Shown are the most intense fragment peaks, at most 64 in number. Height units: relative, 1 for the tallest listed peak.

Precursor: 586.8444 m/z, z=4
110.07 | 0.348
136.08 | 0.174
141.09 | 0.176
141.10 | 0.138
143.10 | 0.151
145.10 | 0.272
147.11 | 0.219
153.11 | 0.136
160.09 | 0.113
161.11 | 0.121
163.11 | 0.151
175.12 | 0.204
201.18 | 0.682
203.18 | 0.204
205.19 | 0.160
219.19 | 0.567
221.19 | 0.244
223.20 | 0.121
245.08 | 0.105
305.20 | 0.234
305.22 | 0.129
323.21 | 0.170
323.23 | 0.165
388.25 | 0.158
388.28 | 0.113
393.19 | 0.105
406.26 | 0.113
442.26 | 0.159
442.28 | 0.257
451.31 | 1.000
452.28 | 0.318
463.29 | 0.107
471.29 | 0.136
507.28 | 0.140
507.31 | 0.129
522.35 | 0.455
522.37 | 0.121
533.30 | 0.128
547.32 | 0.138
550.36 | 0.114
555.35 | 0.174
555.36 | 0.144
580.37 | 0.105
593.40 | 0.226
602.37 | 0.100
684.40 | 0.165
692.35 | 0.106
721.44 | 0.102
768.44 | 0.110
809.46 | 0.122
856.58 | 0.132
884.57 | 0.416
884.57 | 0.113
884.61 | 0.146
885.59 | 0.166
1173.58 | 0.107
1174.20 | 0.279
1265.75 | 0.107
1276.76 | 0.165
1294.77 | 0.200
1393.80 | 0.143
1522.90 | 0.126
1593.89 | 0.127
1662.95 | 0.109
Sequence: (itraq8)-FK(itraq8)PPESVQASAAAK(itraq8) with an M+1 precursor - likely, 65%; else (itraq8)-FK(itraq8)PPESVQ(deam)ASAAAK(itraq8) - unlikely, 25%
The extra dalton could be deamidation or an isotope peak.
Source protein: Protein MAINTENANCE OF PSII UNDER HIGH LIGHT 1 (Ahy_A08g040587, A0A445C0B7); Organism: Arachis hypogaea; Neutral mass: 2343.348 Da (M+1 peak)
Explained peaks for the first candidate: 451.31 y1, 452.28 b1, 522.35 y2, 593.40 y3, 856.58 a2, 884.57 b2, 1276.76 b6-18, 1294.77 b6, 1662.95 b10-17

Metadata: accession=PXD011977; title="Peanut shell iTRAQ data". In terms of species, the sample is from Arachis hypogaea. Recorded for this sample: run type: fraction series; material: shell; extract: high-pH reversed-phase peptide fraction; itraq channels: mixed treatment conditions. Protein digestion was performed with trypsin. The experiment used TripleTOF 5600 as its mass spectrometer.